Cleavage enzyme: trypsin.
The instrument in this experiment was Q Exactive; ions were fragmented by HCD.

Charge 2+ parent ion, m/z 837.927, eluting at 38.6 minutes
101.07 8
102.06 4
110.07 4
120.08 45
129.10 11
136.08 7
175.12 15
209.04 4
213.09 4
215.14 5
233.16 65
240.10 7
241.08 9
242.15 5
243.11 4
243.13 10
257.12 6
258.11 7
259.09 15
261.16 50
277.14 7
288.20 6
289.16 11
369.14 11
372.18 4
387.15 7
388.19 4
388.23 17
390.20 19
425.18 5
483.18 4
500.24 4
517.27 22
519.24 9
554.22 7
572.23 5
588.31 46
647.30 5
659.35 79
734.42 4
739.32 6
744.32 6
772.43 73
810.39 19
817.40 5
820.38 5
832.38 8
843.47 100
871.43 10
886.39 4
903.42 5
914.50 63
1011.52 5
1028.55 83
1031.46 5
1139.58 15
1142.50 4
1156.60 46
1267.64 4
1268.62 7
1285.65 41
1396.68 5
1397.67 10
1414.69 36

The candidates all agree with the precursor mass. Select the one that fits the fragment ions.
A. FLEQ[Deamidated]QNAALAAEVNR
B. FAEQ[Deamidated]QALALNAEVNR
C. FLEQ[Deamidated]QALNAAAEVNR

Answer: A (FLEQ[Deamidated]QNAALAAEVNR). A count of matched b and y ions gives 19 for A, 5 for B and 14 for C.

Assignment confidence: 99%
Peak annotations: 175.12 [y1]; 289.16 [y2]; 388.23 [y3]; 517.27 [y4]; 588.31 [y5]; 659.35 [y6]; 772.43 [y7]; 843.47 [y8]; 914.50 [y9]; 1028.55 [y10]; 1156.60 [y11]; 1285.65 [y12]; 1414.69 [y13]; 261.16 [b2]; 390.20 [b3]; 519.24 [b4]; 647.30 [b5]; 832.38 [b7]; 903.42 [b8]; 1011.52 [y10-17]; 1139.58 [y11-17]; 1267.64 [y12-18]; 1268.62 [y12-17]; 1396.68 [y13-18]; 1397.67 [y13-17]; 744.32 [b6-17]; 886.39 [b8-17]; 233.16 [a2]; 215.14 [LE-28 internal]; 241.08 [EQ[Deamidated]-18 internal]; 243.11 [QN internal]; 243.13 [LE internal]; 257.12 [NAA internal]; 258.11 [Q[Deamidated]Q internal]; 259.09 [EQ[Deamidated] internal]; 369.14 [EQ[Deamidated]Q-18 internal]; 372.18 [LEQ[Deamidated] internal]; 387.15 [EQ[Deamidated]Q internal]; 101.07 [imm Q]; 102.06 [imm E]; 120.08 [imm F]